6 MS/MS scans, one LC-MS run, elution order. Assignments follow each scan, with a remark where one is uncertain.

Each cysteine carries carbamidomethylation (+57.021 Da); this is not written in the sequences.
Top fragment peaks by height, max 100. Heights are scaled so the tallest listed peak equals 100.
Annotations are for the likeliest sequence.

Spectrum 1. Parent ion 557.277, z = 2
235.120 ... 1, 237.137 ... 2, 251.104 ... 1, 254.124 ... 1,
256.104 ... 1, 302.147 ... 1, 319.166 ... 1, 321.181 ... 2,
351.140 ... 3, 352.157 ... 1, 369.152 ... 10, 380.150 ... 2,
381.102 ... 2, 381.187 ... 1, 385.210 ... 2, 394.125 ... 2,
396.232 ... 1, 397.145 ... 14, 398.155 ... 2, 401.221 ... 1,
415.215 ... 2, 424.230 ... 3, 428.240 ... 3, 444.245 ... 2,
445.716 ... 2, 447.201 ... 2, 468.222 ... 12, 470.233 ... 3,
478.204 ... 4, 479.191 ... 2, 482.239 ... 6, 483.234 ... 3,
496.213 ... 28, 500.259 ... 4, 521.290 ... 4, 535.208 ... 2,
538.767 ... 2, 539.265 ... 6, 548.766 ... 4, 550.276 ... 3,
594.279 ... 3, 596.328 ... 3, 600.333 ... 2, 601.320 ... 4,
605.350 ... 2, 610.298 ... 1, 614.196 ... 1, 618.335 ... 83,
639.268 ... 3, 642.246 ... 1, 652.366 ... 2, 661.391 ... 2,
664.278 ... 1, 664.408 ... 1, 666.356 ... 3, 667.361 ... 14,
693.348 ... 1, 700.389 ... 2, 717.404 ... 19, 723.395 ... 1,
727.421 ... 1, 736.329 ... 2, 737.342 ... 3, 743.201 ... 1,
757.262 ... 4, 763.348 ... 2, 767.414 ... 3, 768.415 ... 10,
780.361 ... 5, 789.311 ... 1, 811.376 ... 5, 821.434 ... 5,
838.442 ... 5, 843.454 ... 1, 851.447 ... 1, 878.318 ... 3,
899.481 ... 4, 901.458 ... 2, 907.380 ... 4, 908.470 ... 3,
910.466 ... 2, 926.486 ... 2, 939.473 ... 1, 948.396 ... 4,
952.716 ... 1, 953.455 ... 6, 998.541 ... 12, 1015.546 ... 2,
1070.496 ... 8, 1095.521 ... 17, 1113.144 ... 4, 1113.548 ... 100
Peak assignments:
- y4, 521.290
- y5, 618.335
- y6, 717.404
- b4, 397.145
- b5, 496.213
- b8, 811.376
- y5-NH3, 601.320
- y6-NH3, 700.389
- b5-H2O, 478.204
- b5-NH3, 479.191
- a4, 369.152
- a5, 468.222
- precursor-NH3++, 548.766
- precursor, 1113.548
- internal GSHV, 381.187
Candidates, best first: {"N(deam)GSHVPAFQR": "about even"}

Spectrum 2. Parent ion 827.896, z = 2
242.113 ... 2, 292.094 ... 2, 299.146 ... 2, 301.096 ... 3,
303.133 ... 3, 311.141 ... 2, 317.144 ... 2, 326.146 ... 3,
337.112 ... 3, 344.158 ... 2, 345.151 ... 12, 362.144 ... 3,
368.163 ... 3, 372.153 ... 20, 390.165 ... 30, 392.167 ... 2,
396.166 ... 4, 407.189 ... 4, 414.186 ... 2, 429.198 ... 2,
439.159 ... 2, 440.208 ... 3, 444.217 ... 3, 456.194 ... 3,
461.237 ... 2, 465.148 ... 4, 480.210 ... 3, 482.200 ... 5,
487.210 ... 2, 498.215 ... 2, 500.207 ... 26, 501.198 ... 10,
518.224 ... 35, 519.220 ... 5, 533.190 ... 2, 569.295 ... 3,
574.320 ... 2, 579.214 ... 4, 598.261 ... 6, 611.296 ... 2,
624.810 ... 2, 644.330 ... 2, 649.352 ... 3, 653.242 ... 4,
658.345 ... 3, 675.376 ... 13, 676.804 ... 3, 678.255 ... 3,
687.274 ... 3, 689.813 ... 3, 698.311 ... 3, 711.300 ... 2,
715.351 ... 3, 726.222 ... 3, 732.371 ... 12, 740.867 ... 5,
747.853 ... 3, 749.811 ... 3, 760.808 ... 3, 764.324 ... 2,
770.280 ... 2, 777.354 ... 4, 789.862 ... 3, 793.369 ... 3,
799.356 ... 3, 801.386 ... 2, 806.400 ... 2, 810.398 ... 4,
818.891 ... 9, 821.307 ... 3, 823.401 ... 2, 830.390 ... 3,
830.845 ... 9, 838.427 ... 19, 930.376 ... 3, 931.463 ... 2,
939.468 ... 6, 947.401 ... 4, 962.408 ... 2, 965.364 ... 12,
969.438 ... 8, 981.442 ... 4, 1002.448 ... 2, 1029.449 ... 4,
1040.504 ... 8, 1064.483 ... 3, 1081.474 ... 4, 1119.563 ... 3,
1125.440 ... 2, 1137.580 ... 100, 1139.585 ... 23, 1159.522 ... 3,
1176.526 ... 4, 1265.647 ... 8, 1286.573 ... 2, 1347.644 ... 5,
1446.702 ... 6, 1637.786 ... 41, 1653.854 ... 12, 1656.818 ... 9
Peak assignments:
- y4, 461.237
- y5, 574.320
- y6, 675.376
- y7, 838.427
- y8, 939.468
- y10, 1137.580
- y10++, 569.295
- y11, 1265.647
- y13++, 740.867
- b4, 390.165
- b5, 518.224
- b10, 1081.474
- y4-NH3, 444.217
- y6-NH3, 658.345
- y10-H2O, 1119.563
- y11-NH3++, 624.810
- b4-H2O, 372.153
- b5-H2O, 500.207
- b5-NH3, 501.198
- b7-H2O, 698.311
- b8-H2O, 799.356
- b9-H2O, 962.408
- precursor-H2O++, 818.891
- internal SNT, 303.133
- internal NTQ-H2O, 326.146
- internal NTQ, 344.158
Candidates, best first: {"SSNTQPTTYTLNEAK": "almost certain"}
Backbone bonds with an ion: 8 of 14

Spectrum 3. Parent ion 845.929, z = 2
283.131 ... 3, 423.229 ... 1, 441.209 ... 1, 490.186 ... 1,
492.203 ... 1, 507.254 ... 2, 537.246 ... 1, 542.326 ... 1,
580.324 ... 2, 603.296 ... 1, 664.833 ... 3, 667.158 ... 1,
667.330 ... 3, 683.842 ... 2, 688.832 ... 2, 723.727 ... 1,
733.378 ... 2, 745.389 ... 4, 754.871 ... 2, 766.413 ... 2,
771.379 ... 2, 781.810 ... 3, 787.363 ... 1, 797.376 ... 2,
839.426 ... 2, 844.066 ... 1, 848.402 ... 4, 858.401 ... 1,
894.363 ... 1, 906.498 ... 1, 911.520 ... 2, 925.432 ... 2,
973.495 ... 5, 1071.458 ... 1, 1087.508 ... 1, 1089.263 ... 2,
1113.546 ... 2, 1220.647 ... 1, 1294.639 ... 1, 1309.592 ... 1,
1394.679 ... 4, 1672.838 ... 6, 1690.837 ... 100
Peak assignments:
- y7, 797.376
- y8, 925.432
- b7, 667.330
- b8, 766.413
- b13, 1294.639
- y4-H2O, 507.254
- y13-NH3++, 688.832
- precursor, 1690.837
Candidates, best first: {"PSLPNASVQNGTQYSK": "more likely than not"}

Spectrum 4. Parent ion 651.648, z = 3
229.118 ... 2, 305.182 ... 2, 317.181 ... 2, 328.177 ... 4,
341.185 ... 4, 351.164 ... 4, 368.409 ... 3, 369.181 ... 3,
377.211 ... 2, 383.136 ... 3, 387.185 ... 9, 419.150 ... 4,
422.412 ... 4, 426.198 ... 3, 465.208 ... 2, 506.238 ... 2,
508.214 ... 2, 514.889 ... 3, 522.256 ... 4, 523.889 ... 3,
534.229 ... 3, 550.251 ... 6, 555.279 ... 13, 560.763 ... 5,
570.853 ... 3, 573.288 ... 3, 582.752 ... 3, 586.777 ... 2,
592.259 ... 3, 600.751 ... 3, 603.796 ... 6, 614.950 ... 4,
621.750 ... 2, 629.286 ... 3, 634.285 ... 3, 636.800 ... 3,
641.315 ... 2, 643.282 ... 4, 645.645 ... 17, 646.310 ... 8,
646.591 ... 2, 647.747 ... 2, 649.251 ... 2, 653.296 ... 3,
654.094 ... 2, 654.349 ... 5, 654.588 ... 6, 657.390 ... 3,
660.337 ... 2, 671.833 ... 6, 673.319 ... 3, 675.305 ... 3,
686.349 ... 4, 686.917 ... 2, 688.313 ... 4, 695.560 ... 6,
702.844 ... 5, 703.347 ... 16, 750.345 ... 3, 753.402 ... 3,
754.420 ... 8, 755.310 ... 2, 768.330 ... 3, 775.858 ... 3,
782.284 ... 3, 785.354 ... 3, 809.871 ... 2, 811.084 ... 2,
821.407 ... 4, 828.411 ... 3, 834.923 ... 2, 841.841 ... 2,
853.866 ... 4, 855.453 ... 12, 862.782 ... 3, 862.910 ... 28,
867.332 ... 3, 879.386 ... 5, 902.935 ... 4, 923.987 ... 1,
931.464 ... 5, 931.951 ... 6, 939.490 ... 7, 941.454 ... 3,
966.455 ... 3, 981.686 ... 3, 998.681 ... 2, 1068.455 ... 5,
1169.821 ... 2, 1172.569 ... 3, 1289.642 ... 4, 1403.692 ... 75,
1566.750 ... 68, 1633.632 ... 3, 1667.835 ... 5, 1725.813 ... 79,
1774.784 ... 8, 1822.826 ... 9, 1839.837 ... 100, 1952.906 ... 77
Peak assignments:
- y3, 305.182
- y5, 555.279
- y6, 654.349
- y7, 753.402
- y7++, 377.211
- y9, 939.490
- y13, 1403.692
- y14, 1566.750
- y16++, 862.910
- y17, 1839.837
- b2, 229.118
- b4, 387.185
- b5, 550.251
- b11++, 600.751
- y17-NH3, 1822.826
- b4-H2O, 369.181
- b6-H2O, 629.286
- b11-NH3++, 592.259
- a5, 522.256
- precursor-H2O+++, 645.645
- internal PTHE, 465.208
Candidates, best first: {"LN(deam)GTYPTHEGEVVSYGTK": "almost certain"}
Backbone bonds with an ion: 9 of 17

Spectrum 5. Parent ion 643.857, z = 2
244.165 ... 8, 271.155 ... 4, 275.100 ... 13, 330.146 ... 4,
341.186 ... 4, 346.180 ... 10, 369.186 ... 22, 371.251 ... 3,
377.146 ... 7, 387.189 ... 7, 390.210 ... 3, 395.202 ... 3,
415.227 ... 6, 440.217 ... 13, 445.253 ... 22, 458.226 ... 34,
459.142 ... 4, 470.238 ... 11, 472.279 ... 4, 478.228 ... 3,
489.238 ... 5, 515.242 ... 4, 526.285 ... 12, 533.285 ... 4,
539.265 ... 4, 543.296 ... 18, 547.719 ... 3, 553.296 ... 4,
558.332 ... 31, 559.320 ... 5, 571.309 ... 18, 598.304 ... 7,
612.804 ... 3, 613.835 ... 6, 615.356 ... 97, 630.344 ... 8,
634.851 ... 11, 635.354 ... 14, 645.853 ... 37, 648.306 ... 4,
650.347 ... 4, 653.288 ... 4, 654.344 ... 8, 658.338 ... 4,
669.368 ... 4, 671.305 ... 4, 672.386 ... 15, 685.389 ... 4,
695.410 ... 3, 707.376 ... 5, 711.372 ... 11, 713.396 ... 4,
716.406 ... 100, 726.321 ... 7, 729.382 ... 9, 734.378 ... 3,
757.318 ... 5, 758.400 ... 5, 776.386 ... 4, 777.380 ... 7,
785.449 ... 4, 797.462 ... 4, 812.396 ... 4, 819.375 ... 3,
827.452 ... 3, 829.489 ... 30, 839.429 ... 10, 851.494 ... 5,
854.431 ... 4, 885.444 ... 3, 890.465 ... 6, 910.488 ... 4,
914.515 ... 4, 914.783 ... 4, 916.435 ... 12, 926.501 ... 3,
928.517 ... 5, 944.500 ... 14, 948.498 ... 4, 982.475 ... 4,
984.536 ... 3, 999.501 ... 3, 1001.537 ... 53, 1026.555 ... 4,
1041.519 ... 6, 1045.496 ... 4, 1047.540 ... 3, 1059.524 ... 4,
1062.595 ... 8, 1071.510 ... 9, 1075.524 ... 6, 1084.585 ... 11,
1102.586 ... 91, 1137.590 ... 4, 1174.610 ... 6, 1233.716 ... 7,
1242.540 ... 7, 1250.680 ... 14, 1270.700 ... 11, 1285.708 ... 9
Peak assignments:
- y3, 346.180
- y4, 445.253
- y5, 558.332
- y6, 615.356
- y7, 716.406
- y8, 829.489
- y10, 1001.537
- y11, 1102.586
- b5, 458.226
- b6, 571.309
- b8, 729.382
- y9-H2O, 926.501
- y11-H2O, 1084.585
- b5-H2O, 440.217
- b6-H2O, 553.296
- b7-H2O, 654.344
- b8-H2O, 711.372
- precursor-H2O++, 634.851
- precursor-NH3++, 635.354
- internal LTGD, 387.189
Candidates, best first: {"ALTGDLTGIVNGR": "almost certain"}
Backbone bonds with an ion: 8 of 12

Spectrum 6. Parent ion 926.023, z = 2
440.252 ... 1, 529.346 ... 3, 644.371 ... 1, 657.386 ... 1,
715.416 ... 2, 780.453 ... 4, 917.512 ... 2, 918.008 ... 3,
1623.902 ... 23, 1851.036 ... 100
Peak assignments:
- y5, 529.346
- y6, 644.371
- y7, 715.416
- y15, 1623.902
- b7, 780.453
- precursor-NH3++, 917.512
- precursor, 1851.036
- internal PVDK, 440.252
- precursor-NH3++ isotope, 918.008
Candidates, best first: {"NIPVDKLNEIAN(deam)GLLAR": "highly likely"}
Backbone bonds with an ion: 5 of 16

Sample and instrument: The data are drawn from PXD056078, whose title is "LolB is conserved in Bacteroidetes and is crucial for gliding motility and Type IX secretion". Sample source (organism): Flavobacterium johnsoniae. The protease here was trypsin. For these measurements the instrument was timsTOF Pro.